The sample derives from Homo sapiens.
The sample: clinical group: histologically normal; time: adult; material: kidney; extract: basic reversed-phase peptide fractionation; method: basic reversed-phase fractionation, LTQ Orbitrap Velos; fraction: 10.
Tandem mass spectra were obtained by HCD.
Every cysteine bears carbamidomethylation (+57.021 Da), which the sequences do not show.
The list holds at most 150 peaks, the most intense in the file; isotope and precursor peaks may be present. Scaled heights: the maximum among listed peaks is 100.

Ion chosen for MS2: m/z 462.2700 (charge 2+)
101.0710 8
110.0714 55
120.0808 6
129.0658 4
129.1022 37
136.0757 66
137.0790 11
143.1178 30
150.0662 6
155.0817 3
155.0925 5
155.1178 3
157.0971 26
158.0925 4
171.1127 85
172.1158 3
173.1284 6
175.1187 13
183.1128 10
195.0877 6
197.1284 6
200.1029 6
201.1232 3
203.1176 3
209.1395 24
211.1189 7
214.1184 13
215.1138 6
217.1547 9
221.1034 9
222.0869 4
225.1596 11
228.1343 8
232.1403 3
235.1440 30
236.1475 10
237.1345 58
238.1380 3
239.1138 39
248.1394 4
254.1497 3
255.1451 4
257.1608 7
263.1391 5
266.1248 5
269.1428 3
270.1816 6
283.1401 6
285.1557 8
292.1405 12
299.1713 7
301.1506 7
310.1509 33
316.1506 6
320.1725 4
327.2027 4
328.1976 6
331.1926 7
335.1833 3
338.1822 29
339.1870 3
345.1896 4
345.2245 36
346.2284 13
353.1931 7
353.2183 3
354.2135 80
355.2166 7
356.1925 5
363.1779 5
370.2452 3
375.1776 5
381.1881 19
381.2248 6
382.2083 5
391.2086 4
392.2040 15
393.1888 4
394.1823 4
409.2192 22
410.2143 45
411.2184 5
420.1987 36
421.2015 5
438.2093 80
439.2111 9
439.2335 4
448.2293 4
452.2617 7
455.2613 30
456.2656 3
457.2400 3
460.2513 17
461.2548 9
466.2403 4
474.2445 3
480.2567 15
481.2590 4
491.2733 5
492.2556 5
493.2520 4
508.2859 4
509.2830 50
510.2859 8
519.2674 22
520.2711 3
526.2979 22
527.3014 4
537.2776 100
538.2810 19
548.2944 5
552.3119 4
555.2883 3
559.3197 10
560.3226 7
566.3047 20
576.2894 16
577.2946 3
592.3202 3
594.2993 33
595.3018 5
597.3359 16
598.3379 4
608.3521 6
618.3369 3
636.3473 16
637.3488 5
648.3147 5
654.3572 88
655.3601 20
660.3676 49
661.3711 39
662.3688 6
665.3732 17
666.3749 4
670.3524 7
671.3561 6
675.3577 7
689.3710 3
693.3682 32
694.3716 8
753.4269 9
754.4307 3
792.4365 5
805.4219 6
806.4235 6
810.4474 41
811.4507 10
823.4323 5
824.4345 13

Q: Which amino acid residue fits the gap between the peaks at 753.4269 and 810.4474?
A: Spacing 57.0205 -> glycine (G), residue mass 57.0215.

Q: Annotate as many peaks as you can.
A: 217.1547 [y2 +VV], 354.2135 [y3 +H], 455.2613 [y4 +T], 526.2979 [y5 +A], 597.3359 [y6 +A], 299.1713 [y6²⁺], 654.3572 [y7 +G], 753.4269 [y8 +V], 810.4474 [y9 +G], 171.1127 [b2 +LG], 270.1816 [b3 +V], 327.2027 [b4 +G], 508.2859 [y5-H2O], 636.3473 [y7-H2O], 792.4365 [y9-H2O], 552.3119 [b7-H2O], 689.3710 [b8-H2O], 345.1896 [b8-H2O²⁺], 143.1178 [a2], 200.1029 [int(GAA)], 214.1184 [int(GVG)], 228.1343 [int(VGA)], 285.1557 [int(GVGA)], 292.1405 [int(ATH-H2O)], 301.1506 [int(GAAT)], 310.1509 [int(ATH)], 320.1725 [int(THV-H2O)], 338.1822 [int(THV)], 381.1881 [int(AATH)], 409.2192 [int(ATHV)], 110.0714 [immonium H], 172.1158 [b2 isotope], 339.1870 [int(THV) isotope], 355.2166 [y3 isotope], 456.2656 [y4 isotope], 527.3014 [y5 isotope], 598.3379 [y6 isotope], 637.3488 [y7-H2O isotope], 655.3601 [y7 isotope], 754.4307 [y8 isotope], 811.4507 [y9 isotope]

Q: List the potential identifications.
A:
- LGVGAATHVV [near certain, 99%]